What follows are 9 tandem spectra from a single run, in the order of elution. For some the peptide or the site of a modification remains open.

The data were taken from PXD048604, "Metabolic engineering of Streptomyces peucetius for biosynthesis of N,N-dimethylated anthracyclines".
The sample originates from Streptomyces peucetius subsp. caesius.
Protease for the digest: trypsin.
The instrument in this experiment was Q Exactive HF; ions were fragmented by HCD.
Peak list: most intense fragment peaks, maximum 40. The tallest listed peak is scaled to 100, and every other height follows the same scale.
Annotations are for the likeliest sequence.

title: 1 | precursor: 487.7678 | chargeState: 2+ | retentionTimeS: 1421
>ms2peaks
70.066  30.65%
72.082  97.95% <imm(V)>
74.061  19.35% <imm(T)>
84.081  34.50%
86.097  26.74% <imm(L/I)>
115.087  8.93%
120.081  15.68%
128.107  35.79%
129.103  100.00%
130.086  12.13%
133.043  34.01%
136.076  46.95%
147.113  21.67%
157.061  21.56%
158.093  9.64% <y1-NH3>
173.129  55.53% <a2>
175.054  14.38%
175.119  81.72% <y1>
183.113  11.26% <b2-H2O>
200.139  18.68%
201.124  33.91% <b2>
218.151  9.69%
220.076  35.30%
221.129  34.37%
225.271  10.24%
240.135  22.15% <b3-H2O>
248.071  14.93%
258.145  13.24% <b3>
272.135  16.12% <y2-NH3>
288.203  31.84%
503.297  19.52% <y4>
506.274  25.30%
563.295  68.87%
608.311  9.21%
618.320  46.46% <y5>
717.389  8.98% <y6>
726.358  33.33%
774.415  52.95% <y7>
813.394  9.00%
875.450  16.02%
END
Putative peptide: VTGVN[Deamidated]TINR
Assignment confidence: 98%
Not ruled out: none
Matched intensity: 43%; Stretches of unproven order: V1-T2, T6-N8

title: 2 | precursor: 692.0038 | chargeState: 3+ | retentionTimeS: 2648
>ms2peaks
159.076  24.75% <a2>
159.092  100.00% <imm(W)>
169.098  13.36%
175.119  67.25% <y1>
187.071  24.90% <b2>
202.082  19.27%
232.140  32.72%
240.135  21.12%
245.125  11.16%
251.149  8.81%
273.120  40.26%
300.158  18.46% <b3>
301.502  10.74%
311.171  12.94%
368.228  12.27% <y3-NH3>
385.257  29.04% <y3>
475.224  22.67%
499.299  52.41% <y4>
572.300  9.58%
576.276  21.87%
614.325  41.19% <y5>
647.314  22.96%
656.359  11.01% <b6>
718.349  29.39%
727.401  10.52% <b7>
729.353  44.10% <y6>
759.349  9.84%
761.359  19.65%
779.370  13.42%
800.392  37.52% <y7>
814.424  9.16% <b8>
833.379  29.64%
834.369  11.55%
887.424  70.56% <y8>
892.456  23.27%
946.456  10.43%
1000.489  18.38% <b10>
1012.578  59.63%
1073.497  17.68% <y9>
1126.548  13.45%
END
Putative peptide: GEIEKVASGEWSADDNPLR via the M+1 peak
Assignment confidence: 99%
Not ruled out: none
Matched intensity: 56%; Stretches of unproven order: G1-E2, E4-V6, G9-E10, P17-L18

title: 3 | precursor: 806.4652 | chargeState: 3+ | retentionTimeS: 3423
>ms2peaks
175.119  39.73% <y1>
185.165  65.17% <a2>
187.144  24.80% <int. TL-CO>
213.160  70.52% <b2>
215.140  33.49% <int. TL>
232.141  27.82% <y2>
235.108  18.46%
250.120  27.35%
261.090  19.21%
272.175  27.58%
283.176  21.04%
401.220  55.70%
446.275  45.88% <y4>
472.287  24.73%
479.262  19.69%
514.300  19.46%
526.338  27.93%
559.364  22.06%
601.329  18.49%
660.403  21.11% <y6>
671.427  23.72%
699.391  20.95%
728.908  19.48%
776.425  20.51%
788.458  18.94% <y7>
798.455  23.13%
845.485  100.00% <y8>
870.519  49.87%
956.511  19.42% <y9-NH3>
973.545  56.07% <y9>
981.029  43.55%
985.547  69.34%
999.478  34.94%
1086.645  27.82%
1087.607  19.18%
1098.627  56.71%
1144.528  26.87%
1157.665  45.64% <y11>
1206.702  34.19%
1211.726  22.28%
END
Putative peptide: LVVSEGTLTGTTVALQGQTITLGR via the M+2 peak
Assignment confidence: 90%
Not ruled out: none
Matched intensity: 42%; Stretches of unproven order: L1-V2, V3-V13, A14-L15, T19-I20, T21-L22

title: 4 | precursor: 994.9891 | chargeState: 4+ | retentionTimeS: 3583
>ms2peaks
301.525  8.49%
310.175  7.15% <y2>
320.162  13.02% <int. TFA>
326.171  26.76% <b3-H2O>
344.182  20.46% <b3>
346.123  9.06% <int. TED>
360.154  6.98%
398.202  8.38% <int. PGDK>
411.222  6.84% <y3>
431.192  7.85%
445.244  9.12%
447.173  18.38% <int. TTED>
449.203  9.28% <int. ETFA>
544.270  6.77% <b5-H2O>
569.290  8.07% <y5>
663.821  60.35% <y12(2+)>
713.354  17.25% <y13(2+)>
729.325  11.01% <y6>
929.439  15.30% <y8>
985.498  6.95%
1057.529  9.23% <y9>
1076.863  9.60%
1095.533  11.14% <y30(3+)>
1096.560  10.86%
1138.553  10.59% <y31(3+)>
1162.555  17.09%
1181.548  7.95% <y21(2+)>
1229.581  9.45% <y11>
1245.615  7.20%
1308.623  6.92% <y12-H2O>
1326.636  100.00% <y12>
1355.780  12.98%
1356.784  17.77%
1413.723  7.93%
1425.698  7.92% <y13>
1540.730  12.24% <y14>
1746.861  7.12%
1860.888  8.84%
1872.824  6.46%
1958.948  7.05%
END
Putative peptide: LETFAEGPVELVRGDEFTITTEDVPGDKSIC[Carbamidomethyl]GTTYK via the M+2 peak
Assignment confidence: 90%
Not ruled out: none
Matched intensity: 73%; Stretches of unproven order: L1-T3, F4-A5, G7-D15, E16-E22, G26-D27, S29-I30, G32-T33, Y35-K36

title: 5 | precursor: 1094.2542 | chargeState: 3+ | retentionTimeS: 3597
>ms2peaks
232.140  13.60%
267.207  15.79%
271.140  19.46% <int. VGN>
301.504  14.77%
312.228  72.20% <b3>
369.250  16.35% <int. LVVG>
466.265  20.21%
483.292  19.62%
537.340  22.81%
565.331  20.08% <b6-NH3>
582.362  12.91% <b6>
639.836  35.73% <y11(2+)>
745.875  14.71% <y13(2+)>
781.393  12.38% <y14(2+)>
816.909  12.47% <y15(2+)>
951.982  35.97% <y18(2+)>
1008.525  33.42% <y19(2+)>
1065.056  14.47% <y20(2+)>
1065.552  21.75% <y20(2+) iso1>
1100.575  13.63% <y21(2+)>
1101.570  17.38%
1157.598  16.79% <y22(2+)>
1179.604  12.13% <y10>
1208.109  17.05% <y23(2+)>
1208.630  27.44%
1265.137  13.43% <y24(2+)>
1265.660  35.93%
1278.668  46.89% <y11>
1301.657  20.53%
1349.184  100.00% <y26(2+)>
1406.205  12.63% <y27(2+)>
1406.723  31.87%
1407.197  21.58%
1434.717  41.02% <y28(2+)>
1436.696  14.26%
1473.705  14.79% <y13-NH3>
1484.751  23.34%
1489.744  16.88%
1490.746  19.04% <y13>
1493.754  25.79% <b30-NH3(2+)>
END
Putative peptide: VLVVGNPANTNALIAQAAAPDVPAERFTAMTR via the M+2 peak
Assignment confidence: 99%
Not ruled out: none
Matched intensity: 67%; Stretches of unproven order: V1-V3, P7-A8, A15-A17, P20-D21, P23-R32

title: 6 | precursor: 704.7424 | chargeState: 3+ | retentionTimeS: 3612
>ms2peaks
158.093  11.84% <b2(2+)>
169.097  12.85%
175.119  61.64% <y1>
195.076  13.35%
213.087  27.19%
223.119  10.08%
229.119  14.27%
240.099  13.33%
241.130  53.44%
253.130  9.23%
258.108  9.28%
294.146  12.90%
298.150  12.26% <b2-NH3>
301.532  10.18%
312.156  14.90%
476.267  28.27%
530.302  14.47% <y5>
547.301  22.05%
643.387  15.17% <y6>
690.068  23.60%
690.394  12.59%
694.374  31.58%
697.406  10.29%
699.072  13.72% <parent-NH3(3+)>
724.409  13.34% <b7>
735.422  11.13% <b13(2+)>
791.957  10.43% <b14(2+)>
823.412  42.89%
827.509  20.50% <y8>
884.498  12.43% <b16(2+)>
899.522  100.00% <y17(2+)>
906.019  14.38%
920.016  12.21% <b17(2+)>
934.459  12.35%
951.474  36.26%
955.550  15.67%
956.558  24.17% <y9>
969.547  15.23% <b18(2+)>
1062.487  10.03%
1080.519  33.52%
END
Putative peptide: [Carbamidomethyl]-TRPGLAAYLREAILANAVR
Assignment confidence: 55%
Not ruled out: another sequence or form (prob. 45%)

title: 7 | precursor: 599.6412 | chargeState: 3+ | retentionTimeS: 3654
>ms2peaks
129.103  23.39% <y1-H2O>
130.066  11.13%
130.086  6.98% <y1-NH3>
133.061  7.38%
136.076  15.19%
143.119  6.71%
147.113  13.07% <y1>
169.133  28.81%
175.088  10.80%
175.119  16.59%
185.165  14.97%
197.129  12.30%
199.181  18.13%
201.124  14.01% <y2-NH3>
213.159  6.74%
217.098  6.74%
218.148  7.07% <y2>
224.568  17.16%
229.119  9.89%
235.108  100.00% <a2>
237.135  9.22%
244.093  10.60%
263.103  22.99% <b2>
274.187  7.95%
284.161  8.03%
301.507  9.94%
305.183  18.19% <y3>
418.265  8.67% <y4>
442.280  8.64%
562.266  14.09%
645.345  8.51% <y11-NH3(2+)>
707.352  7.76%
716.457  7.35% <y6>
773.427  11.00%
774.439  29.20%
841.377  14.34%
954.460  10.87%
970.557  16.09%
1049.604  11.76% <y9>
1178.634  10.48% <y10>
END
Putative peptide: DFIDQEGFEK[Carbamidomethyl]LLSAK
Assignment confidence: 70%
Not ruled out: another sequence or form (prob. 30%)

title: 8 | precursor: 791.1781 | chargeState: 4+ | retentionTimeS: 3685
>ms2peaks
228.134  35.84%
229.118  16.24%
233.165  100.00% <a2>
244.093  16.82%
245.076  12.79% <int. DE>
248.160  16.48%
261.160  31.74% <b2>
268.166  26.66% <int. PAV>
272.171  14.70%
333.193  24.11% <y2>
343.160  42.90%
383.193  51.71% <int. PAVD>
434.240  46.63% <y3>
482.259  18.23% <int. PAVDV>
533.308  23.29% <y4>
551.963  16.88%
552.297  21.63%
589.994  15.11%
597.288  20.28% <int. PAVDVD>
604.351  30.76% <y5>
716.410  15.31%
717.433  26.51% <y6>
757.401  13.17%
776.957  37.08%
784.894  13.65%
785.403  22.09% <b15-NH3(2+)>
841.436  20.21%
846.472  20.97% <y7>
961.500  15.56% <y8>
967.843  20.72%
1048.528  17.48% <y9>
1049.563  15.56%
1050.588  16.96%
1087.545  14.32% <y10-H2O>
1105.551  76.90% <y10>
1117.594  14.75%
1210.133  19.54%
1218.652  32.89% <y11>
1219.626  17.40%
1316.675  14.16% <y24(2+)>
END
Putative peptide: IFPAVDVDASGTRKEEILLGSDELAVTWK via the M+2 peak
Assignment confidence: 90%
Not ruled out: none
Matched intensity: 61%; Stretches of unproven order: I1-F2, P3-V5, D6-L18, W28-K29

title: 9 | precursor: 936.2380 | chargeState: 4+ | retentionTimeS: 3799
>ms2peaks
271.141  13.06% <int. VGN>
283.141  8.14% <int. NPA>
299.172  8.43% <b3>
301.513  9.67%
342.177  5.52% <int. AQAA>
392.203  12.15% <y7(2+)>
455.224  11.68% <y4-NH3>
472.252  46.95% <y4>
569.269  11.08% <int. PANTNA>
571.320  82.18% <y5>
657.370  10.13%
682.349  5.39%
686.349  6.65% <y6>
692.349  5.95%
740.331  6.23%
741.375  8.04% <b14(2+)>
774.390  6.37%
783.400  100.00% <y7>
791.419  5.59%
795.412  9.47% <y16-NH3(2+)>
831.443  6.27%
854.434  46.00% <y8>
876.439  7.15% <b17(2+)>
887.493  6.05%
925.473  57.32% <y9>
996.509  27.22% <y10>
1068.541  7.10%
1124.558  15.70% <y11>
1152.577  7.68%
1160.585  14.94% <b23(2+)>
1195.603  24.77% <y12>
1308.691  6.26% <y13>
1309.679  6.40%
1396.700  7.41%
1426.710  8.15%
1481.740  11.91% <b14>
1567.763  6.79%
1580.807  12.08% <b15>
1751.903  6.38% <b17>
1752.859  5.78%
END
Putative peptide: AINDN[Deamidated]AADDIRVLVVGNPANTNALIAQAAAPDVPAER via the M+1 peak
Assignment confidence: 75%
Not ruled out: AIN[Deamidated]DNAADDIRVLVVGNPANTNALIAQAAAPDVPAER via the M+1 peak (prob. 10%); another sequence or form (prob. 15%)